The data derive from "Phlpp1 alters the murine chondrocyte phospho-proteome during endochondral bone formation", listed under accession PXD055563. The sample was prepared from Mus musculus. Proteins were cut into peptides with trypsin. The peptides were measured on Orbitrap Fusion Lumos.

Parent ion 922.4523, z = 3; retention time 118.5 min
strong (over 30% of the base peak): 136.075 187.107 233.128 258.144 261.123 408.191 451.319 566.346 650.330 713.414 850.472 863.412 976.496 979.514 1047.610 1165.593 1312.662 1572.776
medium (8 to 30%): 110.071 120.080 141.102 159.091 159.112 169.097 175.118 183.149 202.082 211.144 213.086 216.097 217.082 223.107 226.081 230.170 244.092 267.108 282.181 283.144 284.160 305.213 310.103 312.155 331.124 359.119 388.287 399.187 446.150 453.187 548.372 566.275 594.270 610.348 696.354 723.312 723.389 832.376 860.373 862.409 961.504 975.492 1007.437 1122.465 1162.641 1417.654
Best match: YSNEDTLSVALPYFWEHFDK[TMTpro]
How sure: 0.90
PTMs: a TMTpro tag on K20; Explained intensity: 51%; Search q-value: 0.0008; Protein match: Elongation factor 1-gamma (Eef1g, Q9D8N0); Protein positions: 297-316; Organism: Mus musculus; Neutral mass: 2764.335 Da; Residues the ladder does not order: Y1-L11, P12-Y13
Interpreted peaks: imm H at 110.07; imm F at 120.08; imm Y at 136.08; imm W at 159.09; a2 at 223.11; int(SVA) at 258.14; int(ALP) at 282.18; tag ion at 305.21; int(SNE) at 331.12; int(NED) at 359.12; int(PYF) at 408.19; int(SNED) at 446.15; y1 at 451.32; int(WEH) at 453.19; y2 at 566.35; int(PYFW) at 594.27; y3 at 713.41; int(PYFWE) at 723.31; y4 at 850.47; int(PYFWEH) at 860.37; y5-H2O at 961.50; y5 at 979.51; y6 at 1165.59; y7 at 1312.66; y9 at 1572.78